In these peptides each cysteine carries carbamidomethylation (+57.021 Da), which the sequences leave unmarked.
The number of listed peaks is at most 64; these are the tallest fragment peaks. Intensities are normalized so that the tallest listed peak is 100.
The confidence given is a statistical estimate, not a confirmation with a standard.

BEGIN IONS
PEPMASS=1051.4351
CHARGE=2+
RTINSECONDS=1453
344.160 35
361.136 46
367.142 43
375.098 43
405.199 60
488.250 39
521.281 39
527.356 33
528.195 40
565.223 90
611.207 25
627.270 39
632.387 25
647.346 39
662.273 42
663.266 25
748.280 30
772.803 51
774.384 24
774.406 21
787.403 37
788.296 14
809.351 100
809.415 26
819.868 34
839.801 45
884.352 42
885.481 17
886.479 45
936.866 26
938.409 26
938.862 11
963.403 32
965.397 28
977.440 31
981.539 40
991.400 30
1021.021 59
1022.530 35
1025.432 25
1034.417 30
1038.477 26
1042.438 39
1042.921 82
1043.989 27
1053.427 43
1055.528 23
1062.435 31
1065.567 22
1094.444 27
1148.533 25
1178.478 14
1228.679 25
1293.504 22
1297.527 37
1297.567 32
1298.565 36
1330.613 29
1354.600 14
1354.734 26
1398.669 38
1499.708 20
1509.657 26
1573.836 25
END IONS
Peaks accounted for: y3 +EEK at 405.20, y4 +C at 565.22, y6 +PF at 809.35, y10 at 1297.57, y17(2+) at 965.40, b8 at 748.28, b10 +GW at 991.40, b13 +SSQ at 1293.50, y9-NH3 at 1094.44, parent-H2O(2+) at 1042.44, parent-NH3(2+) at 1042.92, y10+i at 1298.57
Candidate sequences:
#1 GDAVCTGSGWSSQPFCEEK (good)
Theoretical neutral mass: 2100.8517 Da
Intensity explained: 26%
Cleavages seen: 7 of 18
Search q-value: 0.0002
Source protein: Complement factor H (Cfh, P06909)
Position in protein: 247-265
Precursor neutral mass: 2100.856 Da

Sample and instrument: Sample origin: Mus musculus. Sample details: material: spleen macrophages; health: beta-thalassemia; genotype: Hbbth3/+ (heterozygous beta1/beta2 globin deletion). The proteins were cleaved with trypsin. Which instrument? timsTOF Pro 2.